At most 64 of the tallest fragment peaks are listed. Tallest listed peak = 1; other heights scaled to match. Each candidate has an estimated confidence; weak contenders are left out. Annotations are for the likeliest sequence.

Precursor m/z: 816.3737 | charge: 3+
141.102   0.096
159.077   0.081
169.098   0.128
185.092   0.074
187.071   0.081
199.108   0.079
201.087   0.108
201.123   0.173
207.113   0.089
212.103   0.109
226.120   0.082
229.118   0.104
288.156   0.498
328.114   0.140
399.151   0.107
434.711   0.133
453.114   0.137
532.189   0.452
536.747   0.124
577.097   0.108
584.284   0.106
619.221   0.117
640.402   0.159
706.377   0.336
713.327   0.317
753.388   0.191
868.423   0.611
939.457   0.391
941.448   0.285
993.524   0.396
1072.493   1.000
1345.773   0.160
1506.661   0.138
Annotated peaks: 187.071 [y2-H2O] | 201.123 [a2] | 226.120 [int(PAG)] | 229.118 [b2] | 328.114 [int(PDD)] | 399.151 [int(PDDA)] | 532.189 [y5] | 536.747 [y10++] | 584.284 [int(PAGPNF)] | 619.221 [y6] | 941.448 [b9] | 1072.493 [y10] | 1506.661 [y14]
Candidate: LDPAGPNFEYAEAPSRLSPDDAD
Probability correct: 60%
Competing matches: none in contention

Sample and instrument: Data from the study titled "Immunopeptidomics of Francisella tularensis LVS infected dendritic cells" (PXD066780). The samples were not digested with a protease. For these measurements the instrument was Q Exactive.